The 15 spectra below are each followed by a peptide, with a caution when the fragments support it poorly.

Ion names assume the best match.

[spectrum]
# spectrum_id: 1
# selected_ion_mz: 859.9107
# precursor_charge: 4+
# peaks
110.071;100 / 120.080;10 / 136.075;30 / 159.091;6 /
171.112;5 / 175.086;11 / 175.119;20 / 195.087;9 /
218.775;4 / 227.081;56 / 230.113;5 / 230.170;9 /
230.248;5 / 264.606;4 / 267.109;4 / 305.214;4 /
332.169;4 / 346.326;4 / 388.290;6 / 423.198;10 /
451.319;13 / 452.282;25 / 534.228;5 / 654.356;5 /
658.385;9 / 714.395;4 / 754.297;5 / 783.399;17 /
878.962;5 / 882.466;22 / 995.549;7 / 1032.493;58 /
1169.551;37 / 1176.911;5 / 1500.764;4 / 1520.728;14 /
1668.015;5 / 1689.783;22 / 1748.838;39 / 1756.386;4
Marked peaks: 175.119: y1, 658.385: y5, 1032.493: y9, 1169.551: y10, 452.282: b1, 654.356: b2, 783.399: b3, 882.466: b4, 995.549: b5, 1520.728: b10, 1748.838: b12, 171.112: int(GI), 195.087: int(HG), 267.109: int(EH), 423.198: int(HGID), 110.071: immonium H, 120.080: immonium F, 136.075: immonium Y, 159.091: immonium W, 305.214: intact tag
Rank 1: [TMTpro]-FW[Oxidation]EVISDEHGIDPTGTYHGDSDLQLER (40%); something else (60%)

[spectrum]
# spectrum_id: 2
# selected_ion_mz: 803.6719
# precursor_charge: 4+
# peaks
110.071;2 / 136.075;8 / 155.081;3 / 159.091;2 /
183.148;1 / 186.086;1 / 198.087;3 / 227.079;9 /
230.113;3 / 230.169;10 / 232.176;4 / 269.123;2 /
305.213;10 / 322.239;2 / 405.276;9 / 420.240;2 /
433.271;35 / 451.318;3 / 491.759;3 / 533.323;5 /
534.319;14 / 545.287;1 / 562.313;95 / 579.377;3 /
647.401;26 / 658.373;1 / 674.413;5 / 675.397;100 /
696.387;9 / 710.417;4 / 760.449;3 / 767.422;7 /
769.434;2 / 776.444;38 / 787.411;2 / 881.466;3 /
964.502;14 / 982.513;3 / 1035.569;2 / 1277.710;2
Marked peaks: 451.318: y1, 579.377: y2, 710.417: y3, 420.240: b1, 533.323: b2, 696.387: b3, 767.422: b4, 881.466: b5, 982.513: b6, 964.502: b6-H2O, 136.075: immonium Y, 305.213: intact tag
Rank 1: [TMTpro]-DLYANTVLSGGTTMYPGIADRMQK[TMTpro] selected as M+1 (90%)

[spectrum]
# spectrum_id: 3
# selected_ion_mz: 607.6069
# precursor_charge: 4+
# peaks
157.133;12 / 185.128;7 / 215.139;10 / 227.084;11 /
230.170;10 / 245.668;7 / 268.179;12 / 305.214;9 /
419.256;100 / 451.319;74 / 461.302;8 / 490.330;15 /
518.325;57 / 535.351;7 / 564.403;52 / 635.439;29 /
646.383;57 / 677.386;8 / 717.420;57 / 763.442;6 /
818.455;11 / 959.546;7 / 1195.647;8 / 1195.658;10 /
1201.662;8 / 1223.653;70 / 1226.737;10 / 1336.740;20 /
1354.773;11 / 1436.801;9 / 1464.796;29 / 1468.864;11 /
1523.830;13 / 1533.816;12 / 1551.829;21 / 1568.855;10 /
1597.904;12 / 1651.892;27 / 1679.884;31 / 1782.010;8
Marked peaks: no assignments
Rank 1: unknown

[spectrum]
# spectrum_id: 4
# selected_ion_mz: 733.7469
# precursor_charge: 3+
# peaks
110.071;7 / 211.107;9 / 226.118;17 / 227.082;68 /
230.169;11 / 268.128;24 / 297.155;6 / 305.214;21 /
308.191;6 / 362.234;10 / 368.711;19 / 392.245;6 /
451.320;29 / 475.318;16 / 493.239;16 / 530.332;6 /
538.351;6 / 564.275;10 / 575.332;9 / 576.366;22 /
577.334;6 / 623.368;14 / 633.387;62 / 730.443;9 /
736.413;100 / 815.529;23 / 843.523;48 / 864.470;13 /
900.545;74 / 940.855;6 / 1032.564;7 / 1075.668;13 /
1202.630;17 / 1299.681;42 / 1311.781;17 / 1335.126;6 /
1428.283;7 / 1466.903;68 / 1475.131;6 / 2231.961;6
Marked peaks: 451.320: y1, 623.368: y3, 736.413: y4, 368.711: y4^2, 864.470: y6, 1032.564: y8, 1202.630: y10, 1299.681: y11, 362.234: b1, 475.318: b2, 576.366: b3, 633.387: b4, 730.443: b5, 843.523: b6, 900.545: b7, 815.529: a6, 211.107: int(PP[Oxidation]), 226.118: int(GPA), 268.128: int(GPP[Oxidation]), 297.155: int(PAGA), 493.239: int(PP[Oxidation]GPAG), 305.214: intact tag
Rank 1: [TMTpro]-GLTGPIGPP[Oxidation]GPAGAP[Oxidation]GDK[TMTpro] (70%); something else (30%)

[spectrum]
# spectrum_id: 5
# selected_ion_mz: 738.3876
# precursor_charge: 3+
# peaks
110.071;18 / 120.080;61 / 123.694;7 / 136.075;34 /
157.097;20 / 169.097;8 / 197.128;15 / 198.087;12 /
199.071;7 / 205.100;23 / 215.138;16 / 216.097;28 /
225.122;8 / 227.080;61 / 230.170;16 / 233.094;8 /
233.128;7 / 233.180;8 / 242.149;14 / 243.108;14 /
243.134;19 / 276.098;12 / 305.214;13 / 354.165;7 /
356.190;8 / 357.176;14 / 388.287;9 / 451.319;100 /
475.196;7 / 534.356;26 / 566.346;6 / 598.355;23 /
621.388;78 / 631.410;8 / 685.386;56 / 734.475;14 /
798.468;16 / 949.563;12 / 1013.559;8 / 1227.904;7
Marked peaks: 451.319: y1, 598.355: y2, 685.386: y3, 798.468: y4, 1013.559: y6, 233.094: b2, 475.196: b4, 534.356: y2-CH4SO, 621.388: y3-CH4SO, 734.475: y4-CH4SO, 949.563: y6-CH4SO, 205.100: a2, 356.190: int(QNL), 357.176: int(NLE), 305.214: intact tag
Rank 1: TMQNLEIELQSQLSM[Oxidation]K[TMTpro] (90%)

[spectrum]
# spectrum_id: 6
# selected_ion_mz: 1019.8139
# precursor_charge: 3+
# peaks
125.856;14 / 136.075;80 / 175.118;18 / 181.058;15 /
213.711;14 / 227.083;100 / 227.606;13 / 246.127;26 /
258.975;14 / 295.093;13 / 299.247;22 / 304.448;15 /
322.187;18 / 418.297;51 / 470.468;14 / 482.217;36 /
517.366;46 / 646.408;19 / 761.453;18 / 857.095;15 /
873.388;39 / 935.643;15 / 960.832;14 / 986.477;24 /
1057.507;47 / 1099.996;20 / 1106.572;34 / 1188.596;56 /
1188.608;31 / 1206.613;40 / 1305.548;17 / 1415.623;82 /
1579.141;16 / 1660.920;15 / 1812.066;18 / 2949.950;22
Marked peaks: 175.118: y1, 322.187: y2, 482.217: y3, 873.388: y6, 986.477: y7, 1057.507: y8, 1415.623: y11, 418.297: b1, 517.366: b2, 646.408: b3, 1206.613: b8, 1188.608: b8-H2O, 136.075: immonium Y
Rank 1: [TMTpro]-LVENTDETYC[Carbamidomethyl]IDNEALYDIC[Carbamidomethyl]FR (99%)

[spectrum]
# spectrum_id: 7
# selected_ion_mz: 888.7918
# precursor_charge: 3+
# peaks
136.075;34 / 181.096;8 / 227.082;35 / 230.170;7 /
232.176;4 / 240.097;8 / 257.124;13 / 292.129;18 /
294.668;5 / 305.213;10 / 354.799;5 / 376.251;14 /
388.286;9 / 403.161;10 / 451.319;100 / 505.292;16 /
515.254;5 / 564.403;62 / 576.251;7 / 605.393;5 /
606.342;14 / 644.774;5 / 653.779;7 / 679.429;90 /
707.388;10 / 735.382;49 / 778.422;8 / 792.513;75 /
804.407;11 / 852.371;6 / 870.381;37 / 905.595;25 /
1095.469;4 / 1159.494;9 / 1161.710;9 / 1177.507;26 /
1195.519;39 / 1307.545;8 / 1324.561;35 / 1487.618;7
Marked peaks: 451.319: y1, 564.403: y2, 679.429: y3, 792.513: y4, 905.595: y5, 1161.710: y7, 376.251: b1, 505.292: b2, 606.342: b3, 735.382: b4, 707.388: a4, 257.124: int(QQ), 292.129: int(YQ), 136.075: immonium Y, 305.213: intact tag
Rank 1: [TMTpro]-AETEC[Carbamidomethyl]QN[Deamidated]AEYQQLLDIK[TMTpro] selected as M+2 (70%); [TMTpro]-AETEC[Carbamidomethyl]Q[Deamidated]NAEYQQLLDIK[TMTpro] selected as M+2 (10%); [TMTpro]-AETEC[Carbamidomethyl]QNAEYQQLLDIK[TMTpro] selected as M+3 (5%); something else (15%)
A deamidated peptide is hard to tell from a heavier isotope of the unmodified one.

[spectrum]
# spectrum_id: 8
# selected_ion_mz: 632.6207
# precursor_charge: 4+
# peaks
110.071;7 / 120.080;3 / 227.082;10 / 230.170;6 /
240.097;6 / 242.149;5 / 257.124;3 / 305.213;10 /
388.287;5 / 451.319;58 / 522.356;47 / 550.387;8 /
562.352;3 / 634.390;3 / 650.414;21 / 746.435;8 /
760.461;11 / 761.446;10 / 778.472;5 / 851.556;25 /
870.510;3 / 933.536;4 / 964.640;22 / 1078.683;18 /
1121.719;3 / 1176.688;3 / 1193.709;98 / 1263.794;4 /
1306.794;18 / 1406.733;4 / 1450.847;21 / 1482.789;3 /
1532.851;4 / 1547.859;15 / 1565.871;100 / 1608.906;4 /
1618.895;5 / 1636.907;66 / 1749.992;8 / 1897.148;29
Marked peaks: no assignments
Rank 1: unknown

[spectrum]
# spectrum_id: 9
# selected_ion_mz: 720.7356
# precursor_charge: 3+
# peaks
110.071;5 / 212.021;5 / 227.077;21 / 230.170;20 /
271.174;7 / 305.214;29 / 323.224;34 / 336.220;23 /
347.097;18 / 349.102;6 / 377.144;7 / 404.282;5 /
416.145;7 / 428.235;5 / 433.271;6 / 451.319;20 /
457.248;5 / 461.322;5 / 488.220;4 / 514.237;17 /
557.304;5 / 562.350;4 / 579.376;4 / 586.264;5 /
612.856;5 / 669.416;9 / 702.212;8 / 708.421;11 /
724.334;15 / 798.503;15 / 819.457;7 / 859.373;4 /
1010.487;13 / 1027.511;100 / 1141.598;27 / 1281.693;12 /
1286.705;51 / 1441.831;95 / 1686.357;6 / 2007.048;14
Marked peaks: 451.319: y1, 579.376: y2, 708.421: y3, 404.282: b1, 271.174: b2^2, 428.235: b5^2, 1027.511: b7, 562.350: y2-NH3, 819.457: y4-NH3, 1010.487: b7-NH3, 110.071: immonium H, 305.214: intact tag
Rank 1: [TMTpro]-VHAENGDLIAQEQK[TMTpro] (99%)

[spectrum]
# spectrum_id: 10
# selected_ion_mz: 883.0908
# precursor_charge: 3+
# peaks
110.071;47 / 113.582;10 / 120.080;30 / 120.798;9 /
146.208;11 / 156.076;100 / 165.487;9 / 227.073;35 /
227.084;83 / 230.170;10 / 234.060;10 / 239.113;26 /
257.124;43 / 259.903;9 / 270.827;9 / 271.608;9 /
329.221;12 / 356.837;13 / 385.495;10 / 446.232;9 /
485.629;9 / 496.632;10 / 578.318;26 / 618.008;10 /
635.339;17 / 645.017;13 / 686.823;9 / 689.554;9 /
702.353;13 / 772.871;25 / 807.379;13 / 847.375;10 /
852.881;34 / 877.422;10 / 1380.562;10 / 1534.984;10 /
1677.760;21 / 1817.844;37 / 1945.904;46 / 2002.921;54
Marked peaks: 156.076: y1, 257.124: y2, 702.353: y6, 578.318: b4^2, 635.339: b5^2, 772.871: b7^2, 852.881: b8^2, 1817.844: b9, 1945.904: b10, 2002.921: b11, 239.113: y2-H2O, 110.071: immonium H, 120.080: immonium F
Rank 1: [TMTpro]-K[TMTpro]EC[Carbamidomethyl]ENC[Carbamidomethyl]DC[Carbamidomethyl]LQGFQLTH (99%)

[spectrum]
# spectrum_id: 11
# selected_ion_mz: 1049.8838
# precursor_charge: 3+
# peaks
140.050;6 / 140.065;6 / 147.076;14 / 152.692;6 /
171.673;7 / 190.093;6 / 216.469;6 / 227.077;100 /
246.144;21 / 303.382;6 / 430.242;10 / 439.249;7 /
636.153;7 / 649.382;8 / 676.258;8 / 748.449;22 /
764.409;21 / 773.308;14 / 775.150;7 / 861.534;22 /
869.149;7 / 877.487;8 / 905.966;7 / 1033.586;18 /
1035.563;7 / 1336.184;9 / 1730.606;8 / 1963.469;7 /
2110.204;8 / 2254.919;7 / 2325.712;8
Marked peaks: 147.076: y1, 246.144: y2, 764.409: b5, 877.487: b6, 1033.586: b8
Rank 1: [TMTpro]-EGSVSIVGAVSPPGGDFSDPVTSATLGIVQ (60%); something else (40%)

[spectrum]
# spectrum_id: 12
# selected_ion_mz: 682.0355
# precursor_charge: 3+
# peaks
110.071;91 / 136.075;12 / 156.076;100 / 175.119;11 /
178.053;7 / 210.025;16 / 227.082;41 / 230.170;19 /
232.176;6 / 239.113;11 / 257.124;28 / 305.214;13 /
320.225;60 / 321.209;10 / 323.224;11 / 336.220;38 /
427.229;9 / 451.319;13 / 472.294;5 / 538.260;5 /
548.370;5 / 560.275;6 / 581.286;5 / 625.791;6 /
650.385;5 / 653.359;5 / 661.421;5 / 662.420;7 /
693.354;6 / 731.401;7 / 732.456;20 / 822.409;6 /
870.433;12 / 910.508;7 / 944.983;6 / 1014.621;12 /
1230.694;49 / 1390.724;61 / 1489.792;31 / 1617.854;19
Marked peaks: 156.076: y1, 257.124: y2, 427.229: y4, 1014.621: b3, 1230.694: b5, 1390.724: b6, 1489.792: b7, 1617.854: b8, 239.113: y2-H2O, 538.260: y5-NH3, 110.071: immonium H, 136.075: immonium Y, 305.214: intact tag
Rank 1: [TMTpro]-K[TMTpro]YNTDC[Carbamidomethyl]VQGLTH (90%)

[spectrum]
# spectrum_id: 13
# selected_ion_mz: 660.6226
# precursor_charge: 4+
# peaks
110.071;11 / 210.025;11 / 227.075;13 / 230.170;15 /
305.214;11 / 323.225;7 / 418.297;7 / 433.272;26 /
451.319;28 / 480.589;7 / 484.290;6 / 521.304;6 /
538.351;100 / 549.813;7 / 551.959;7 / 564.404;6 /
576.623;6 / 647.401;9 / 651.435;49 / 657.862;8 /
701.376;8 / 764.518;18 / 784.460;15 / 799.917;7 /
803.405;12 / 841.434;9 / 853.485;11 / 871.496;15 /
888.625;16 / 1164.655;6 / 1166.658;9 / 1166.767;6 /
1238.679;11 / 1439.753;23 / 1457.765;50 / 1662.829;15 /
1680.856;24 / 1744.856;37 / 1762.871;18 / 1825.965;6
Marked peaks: 451.319: y1, 538.351: y2, 651.435: y3, 764.518: y4, 433.272: b1, 647.401: b3, 784.460: b4, 871.496: b5, 521.304: b7^2, 549.813: b8^2, 1457.765: b13, 1762.871: b16, 853.485: b5-H2O, 1238.679: b10-H2O, 1439.753: b13-H2O, 1744.856: b16-H2O, 110.071: immonium H, 305.214: intact tag
Rank 1: [TMTpro]-QLTHSLGGGTGSGM[Oxidation]GTLLISK[TMTpro] (99%)

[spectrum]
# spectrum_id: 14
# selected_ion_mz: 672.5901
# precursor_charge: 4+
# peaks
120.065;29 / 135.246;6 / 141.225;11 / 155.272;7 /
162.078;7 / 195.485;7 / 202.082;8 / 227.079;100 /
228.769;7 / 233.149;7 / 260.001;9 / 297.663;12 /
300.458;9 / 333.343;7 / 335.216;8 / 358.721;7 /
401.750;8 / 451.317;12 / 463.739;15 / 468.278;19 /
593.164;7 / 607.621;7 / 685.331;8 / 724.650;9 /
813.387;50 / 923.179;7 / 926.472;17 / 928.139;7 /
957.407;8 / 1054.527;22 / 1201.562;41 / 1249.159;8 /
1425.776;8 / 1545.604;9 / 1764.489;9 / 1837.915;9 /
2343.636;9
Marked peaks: 120.065: y1, 233.149: y2, 468.278: b1, 685.331: b3, 813.387: b4, 926.472: b5, 1054.527: b6, 1201.562: b7
Rank 1: [TMTpro]-YC[Carbamidomethyl]GQLQM[Oxidation]IQEQISNLEAQIT (90%)

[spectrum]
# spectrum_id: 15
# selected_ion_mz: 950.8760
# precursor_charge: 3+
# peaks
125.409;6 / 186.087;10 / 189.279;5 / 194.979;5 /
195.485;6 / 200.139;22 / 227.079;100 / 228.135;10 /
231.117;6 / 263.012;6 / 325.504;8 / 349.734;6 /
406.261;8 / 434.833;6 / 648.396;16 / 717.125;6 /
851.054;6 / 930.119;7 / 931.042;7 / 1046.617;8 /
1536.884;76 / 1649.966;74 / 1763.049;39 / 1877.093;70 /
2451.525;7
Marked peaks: 406.261: b1, 1536.884: b8, 1649.966: b9, 1763.049: b10, 1877.093: b11, 186.087: int(NA), 200.139: int(LN-CO), 228.135: int(LN)
Rank 1: [TMTpro]-TIDDLK[TMTpro]NQILNLTTDNANIL (75%); something else (25%)

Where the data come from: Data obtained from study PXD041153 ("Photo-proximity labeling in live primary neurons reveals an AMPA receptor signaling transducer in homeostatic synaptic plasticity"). This sample is of Rattus norvegicus origin. Proteolytic enzyme: trypsin. Acquired on Orbitrap Exploris 480. Where isotope peaks gave a fragment's charge, it was converted to its singly charged m/z.